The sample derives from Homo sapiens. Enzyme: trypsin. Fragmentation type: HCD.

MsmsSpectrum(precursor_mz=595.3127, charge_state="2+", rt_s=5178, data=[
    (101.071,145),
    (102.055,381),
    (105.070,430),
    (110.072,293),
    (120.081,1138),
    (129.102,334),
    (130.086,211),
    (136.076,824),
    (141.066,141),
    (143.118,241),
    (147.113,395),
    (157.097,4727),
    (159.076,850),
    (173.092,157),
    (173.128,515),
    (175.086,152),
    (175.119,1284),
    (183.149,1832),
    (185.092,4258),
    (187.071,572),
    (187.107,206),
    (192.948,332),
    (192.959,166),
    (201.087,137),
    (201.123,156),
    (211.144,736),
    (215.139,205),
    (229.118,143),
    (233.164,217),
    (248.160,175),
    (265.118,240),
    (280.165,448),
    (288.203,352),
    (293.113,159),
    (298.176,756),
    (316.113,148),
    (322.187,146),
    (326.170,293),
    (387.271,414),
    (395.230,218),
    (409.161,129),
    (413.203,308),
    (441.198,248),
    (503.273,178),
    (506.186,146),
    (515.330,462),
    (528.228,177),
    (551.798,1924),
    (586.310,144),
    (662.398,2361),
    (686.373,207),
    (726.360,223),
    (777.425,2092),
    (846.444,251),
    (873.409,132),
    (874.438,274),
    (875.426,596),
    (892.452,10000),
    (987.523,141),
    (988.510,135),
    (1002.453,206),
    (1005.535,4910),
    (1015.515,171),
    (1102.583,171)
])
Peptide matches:
1. SPLN[+0.9840]DFQVLR, 99%
Elemental formula: C53H84N14O17 | Mass error: -2.6 ppm | Intensity explained: 82% | Source protein: Hepatocyte growth factor-like protein (MST1, P26927) | Order not fixed by the main ion series: none
Peak labels: 892.452 (y7), 1005.535 (y8), 157.097 (a2), 185.092 (b2), 662.398 (y5), 777.425 (y6), 551.798 (y9^2), 183.149 (internal-PL-CO), 175.119 (y1), 120.081 (F immonium), 298.176 (b3), 211.144 (internal-PL), 875.426 (y7-NH3), 515.330 (y4), 280.165 (b3-H2O), 387.271 (y3), 288.203 (y2), 413.203 (b4), 326.170 (internal-PLN[+0.9840]), 874.438 (y7-H2O), 441.198 (internal-PLN[+0.9840]D), 503.273 (y8^2), 528.228 (b5), 1015.515 (b9), 1102.583 (y9), 201.123 (internal-LN[+0.9840]-CO), 506.186 (internal-N[+0.9840]DFQ), 101.071 (Q immonium), 586.310 (precursor-H2O^2), 229.118 (internal-LN[+0.9840]), 987.523 (y8-H2O), 988.510 (y8-NH3)